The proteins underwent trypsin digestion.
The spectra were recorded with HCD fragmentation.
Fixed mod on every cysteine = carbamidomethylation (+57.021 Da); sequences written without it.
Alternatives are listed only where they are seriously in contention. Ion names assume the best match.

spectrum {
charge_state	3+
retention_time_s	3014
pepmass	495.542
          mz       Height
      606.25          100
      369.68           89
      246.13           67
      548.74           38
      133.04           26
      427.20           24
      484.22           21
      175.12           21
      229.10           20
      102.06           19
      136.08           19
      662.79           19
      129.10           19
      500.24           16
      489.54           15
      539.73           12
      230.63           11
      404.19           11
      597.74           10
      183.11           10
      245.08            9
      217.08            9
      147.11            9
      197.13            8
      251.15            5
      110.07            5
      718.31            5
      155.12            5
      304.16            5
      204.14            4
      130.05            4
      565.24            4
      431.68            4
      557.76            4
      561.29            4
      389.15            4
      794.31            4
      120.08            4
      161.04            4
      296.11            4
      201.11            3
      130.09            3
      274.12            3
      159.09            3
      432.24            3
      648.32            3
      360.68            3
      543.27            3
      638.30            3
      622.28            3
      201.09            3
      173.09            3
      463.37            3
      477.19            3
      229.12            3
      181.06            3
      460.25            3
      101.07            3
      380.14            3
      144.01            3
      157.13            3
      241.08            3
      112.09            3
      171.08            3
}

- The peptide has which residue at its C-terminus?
  Arginine, R.

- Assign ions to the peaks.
  606.25 [y9++], 369.68 [y5++], 246.13 [a2], 548.74 [y8++], 133.04 [a1], 427.20 [y6++], 484.22 [y7++], 175.12 [y1], 102.06 [imm. E], 136.08 [imm. Y], 662.79 [y10++], 489.54 [parent-H2O+++], 539.73 [y8-H2O++], 230.63 [y3++], 597.74 [y9-NH3++], 245.08 [DE internal], 217.08 [DE-CO internal], 304.16 [y2], 389.15 [b3], 274.12 [b2], 360.68 [y5-H2O++], 229.12 [LD internal], 112.09 [imm. R-NH3]

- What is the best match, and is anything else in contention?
  1. CLDENN[+0.9840]YDRER (confidence 0.98)